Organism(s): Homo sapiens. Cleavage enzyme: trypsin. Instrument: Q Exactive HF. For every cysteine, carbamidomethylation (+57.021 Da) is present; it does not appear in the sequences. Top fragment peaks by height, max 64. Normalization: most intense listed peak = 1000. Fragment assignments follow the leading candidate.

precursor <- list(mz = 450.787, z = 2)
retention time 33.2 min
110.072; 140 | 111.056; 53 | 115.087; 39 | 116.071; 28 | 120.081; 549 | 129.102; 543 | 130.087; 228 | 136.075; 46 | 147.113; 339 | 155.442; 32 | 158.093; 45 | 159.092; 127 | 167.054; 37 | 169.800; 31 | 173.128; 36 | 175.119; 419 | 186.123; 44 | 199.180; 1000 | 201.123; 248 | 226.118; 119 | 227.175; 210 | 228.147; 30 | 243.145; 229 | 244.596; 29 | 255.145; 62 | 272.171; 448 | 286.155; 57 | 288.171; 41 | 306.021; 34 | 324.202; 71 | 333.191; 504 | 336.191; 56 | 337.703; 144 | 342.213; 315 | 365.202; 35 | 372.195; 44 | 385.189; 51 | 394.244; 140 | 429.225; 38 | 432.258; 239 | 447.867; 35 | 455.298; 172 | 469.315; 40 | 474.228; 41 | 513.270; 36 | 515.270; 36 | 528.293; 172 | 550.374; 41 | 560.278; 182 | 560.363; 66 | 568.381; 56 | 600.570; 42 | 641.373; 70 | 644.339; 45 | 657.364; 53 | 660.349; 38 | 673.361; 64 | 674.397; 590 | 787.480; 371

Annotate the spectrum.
[(147.113, "y(1)"), (333.191, "y(2)"), (432.258, "y(3)"), (560.363, "y(4)"), (674.397, "y(5)"), (337.703, "y(5)++"), (787.480, "y(6)"), (394.244, "y(6)++"), (227.175, "b(2)"), (469.315, "b(4)"), (568.381, "b(5)"), (129.102, "y(1)-H2O"), (130.087, "y(1)-NH3"), (272.171, "y(4)-NH3++"), (657.364, "y(5)-NH3"), (550.374, "b(5)-H2O"), (199.180, "a(2)"), (243.145, "internal-NK"), (286.155, "internal-VW"), (342.213, "internal-NKV"), (455.298, "internal-LNKV"), (528.293, "internal-NKVW"), (159.092, "W immonium")]

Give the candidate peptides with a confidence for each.
LLNKVWK - 99%